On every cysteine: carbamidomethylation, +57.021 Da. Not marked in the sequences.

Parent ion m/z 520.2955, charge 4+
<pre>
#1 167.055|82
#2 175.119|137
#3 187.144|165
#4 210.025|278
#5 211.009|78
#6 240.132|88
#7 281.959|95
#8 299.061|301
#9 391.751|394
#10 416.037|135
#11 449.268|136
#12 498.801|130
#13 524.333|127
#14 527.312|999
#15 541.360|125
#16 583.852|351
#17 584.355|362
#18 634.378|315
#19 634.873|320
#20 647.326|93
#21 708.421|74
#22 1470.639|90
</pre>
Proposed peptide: QKLMYFTLGVDQLPLRR
Assignment confidence: near certain
Modified residues: none | Calculated monoisotopic mass: 2077.1507 Da
Peak labels: y1 (175.12); y4 (541.36); y6++ (391.75); y7++ (449.27); y8++ (498.80); y9++ (527.31); y10++ (583.85); y11++ (634.38); y4-NH3 (524.33); b2-NH3 (240.13); b5-NH3 (647.33); y10++ 13C (584.36)

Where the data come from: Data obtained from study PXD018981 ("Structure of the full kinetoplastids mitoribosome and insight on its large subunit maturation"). Species listed for the study: Leishmania tarentolae and Trypanosoma cruzi cruzi. The proteins underwent trypsin digestion. The data come from Q Exactive.